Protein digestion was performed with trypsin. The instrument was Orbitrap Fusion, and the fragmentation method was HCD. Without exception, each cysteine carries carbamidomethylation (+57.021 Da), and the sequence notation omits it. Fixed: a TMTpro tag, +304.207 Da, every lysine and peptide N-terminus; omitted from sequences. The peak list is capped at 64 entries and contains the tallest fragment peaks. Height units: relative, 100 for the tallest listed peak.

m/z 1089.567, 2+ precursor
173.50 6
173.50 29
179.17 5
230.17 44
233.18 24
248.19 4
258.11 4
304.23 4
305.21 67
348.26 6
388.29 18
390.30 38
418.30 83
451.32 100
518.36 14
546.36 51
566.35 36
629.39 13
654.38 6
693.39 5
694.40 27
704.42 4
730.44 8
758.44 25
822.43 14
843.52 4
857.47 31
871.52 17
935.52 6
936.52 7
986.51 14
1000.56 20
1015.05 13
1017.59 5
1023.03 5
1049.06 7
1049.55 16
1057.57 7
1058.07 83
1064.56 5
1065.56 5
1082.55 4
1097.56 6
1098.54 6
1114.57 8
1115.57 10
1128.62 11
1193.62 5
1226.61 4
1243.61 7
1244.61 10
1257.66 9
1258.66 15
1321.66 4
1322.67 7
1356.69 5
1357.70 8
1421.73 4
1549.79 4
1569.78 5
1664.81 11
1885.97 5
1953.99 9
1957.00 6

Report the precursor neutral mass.
(m/z − 1.00728) × 2 = 2177.119 Da.

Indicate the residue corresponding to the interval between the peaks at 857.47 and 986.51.
The gap equals 129.04 and corresponds to glutamate (E), which has a residue mass of 129.04.

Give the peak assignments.
451.32,y1 +K
566.35,y2 +D
694.40,y3 +Q
857.47,y4 +Y
986.51,y5 +E
1114.57,y6 +Q
1243.61,y7 +E
1356.69,y8 +L
418.30,b1 +L
546.36,b2 +Q
693.39,b3 +M(+15.99)
822.43,b4 +E
935.52,b5 +L
1064.56,b6 +E
1321.66,b8 +QE
629.39,b3-CH4SO
758.44,b4-CH4SO
871.52,b5-CH4SO
1000.56,b6-CH4SO
1128.62,b7-CH4SO
1257.66,b8-CH4SO
390.30,a1
518.36,a2
1057.57,precursor-CH4SO²⁺
258.11,int. EQ
305.21,tag ion
1065.56,b6+i
1115.57,y6+i
1244.61,y7+i
1357.70,y8+i

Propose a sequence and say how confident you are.
LQM(+15.99)ELEQEYQDK
ID confidence: almost certain, 99%